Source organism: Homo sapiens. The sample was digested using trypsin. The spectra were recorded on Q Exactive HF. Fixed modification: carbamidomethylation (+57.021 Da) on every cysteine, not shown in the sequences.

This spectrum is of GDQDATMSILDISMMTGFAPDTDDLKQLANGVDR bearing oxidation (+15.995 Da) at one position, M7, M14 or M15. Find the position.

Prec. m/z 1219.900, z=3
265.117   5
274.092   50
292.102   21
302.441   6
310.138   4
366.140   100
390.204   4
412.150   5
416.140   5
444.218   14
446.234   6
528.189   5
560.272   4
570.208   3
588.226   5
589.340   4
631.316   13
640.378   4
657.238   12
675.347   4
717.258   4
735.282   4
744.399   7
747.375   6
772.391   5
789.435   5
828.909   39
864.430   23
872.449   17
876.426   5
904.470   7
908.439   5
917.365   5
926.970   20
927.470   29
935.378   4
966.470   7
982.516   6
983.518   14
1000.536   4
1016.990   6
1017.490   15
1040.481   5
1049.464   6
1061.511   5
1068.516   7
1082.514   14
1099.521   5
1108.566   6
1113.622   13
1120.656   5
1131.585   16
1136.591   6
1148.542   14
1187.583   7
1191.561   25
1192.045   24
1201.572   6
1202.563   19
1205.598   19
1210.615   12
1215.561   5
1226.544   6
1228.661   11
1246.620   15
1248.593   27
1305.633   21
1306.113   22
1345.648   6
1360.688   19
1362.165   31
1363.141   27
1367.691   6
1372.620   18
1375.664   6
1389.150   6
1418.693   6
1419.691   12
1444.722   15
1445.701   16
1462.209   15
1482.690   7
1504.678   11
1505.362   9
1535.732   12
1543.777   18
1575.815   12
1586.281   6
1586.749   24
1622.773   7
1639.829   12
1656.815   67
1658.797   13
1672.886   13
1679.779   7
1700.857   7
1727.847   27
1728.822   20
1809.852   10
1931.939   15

Putting the modification on M7 matches y22++ at 1191.561, y24++ at 1305.633 and y25++ at 1362.165; putting it on M14 does not. The signal assigned to y22++ at 1191.561, y24++ at 1305.633 and y25++ at 1362.165 is compatible with M7 and not with M15. The answer is M7, corresponding to GDQDATM[Oxidation]SILDISMMTGFAPDTDDLKQLANGVDR.

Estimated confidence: high
Assignments:
446.234 → y4
560.272 → y5
631.316 → y6
744.399 → y7
872.449 → y8
1000.536 → y9
1113.622 → y10
1228.661 → y11
1444.722 → y13
1656.815 → y15
828.909 → y15++
1727.847 → y16
864.430 → y16++
1931.939 → y18
966.470 → y18++
1016.990 → y19++
1082.514 → y20++
1191.561 → y22++
1305.633 → y24++
1362.165 → y25++
1418.693 → y26++
1462.209 → y27++
1535.732 → y28++
1586.281 → y29++
416.140 → b4
588.226 → b6
935.378 → b9
983.518 → y9-NH3
570.208 → b6-H2O
717.258 → b7-H2O
917.365 → b9-H2O
1017.490 → y19++ iso1